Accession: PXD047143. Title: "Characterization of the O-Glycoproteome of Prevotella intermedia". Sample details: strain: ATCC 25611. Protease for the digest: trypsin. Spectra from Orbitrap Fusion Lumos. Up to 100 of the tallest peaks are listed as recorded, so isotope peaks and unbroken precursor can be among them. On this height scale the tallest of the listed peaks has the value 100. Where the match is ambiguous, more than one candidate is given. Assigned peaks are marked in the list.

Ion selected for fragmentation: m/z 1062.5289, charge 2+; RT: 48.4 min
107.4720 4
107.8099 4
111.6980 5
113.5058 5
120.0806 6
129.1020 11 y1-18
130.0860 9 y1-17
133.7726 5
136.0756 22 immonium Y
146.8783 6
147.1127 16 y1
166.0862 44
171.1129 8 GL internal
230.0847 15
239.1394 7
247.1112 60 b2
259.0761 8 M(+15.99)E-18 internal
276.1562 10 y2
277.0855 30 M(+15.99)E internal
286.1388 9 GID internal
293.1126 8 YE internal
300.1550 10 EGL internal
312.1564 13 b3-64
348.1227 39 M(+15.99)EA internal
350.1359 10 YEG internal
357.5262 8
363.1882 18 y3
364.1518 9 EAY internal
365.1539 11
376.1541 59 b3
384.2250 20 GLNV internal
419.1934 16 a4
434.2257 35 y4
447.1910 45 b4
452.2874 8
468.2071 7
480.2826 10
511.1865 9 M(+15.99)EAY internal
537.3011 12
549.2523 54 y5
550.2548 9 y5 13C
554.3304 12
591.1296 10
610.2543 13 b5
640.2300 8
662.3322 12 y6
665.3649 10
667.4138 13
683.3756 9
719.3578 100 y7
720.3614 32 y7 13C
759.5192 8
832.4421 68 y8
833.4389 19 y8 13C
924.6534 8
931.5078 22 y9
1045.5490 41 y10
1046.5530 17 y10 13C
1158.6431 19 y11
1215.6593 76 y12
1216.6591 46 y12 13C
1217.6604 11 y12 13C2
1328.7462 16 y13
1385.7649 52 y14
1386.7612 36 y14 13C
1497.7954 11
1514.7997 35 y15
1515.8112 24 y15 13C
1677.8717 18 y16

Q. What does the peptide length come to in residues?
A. Residue count: 20.

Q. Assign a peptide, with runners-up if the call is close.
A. VM(+15.99)EAYEGLGLNVIGIDASEK - firm

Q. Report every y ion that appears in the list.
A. y1, y2, y3, y4, y5, y6, y7, y8, y9, y10, y11, y12, y13, y14, y15 and y16.

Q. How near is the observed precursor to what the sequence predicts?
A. The calculated m/z comes out at 1062.5301, for an error of -1.1 ppm.

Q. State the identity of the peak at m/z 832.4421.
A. m/z 832.4421: y8, the last 8 residues (IGIDASEK), charge 1+.

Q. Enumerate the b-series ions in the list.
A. b2, b3, b4 and b5.